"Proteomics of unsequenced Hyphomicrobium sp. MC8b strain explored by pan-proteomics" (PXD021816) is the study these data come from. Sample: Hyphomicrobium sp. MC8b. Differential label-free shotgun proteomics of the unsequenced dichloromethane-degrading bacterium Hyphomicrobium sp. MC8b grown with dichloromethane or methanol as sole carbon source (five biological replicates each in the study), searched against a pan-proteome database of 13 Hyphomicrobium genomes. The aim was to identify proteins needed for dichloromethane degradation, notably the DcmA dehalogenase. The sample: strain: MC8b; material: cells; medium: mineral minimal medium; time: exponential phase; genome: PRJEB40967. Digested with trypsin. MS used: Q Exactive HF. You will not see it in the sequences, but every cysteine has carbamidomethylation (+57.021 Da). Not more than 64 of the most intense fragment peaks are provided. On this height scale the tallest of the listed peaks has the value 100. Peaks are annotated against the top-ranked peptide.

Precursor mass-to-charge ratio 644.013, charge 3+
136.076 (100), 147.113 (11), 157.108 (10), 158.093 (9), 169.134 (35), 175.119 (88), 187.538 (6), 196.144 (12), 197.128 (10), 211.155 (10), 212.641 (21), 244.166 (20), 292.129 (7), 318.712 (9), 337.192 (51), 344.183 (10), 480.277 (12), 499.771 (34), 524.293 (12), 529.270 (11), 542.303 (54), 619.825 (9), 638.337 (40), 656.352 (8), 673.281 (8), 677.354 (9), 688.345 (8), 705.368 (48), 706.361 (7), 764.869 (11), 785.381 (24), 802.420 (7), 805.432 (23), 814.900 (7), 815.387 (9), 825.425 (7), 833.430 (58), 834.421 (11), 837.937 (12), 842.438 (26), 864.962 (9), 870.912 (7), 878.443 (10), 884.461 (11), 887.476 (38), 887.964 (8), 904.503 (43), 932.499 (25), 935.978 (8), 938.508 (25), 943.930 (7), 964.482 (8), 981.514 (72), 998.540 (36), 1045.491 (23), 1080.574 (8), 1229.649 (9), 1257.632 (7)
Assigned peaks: 175.119 y1 | 337.192 y5²⁺ | 802.420 y6 | 998.540 y8 | 499.771 y8²⁺ | 837.937 y15²⁺ | 887.476 y16²⁺ | 542.303 b6 | 705.368 b7 | 833.430 b8 | 932.499 b9 | 157.108 y1-H2O | 158.093 y1-NH3 | 656.352 y5-NH3 | 785.381 y6-NH3 | 884.461 y7-NH3 | 981.514 y8-NH3 | 1080.574 y9-NH3 | 524.293 b6-H2O | 688.345 b7-NH3 | 344.183 b7-H2O²⁺ | 805.432 b15-NH3²⁺ | 904.503 a9 | 638.337 parent-NH3³⁺ | 169.134 internal VP-CO | 197.128 internal VP | 292.129 internal YQ | 136.076 imm(Y)
What it could be: {"RVGGATYQVPVEVRNER": 0.99}
Molecular formula: C82H136N28O26
Calculated monoisotopic mass: 1929.0181 Da
Explained intensity: 72%
Backbone bonds with an ion: 9 of 16
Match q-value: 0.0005
Observed mass: 1929.017 Da
Residues the ladder does not order: G3-T6, P10-V11, V13-E16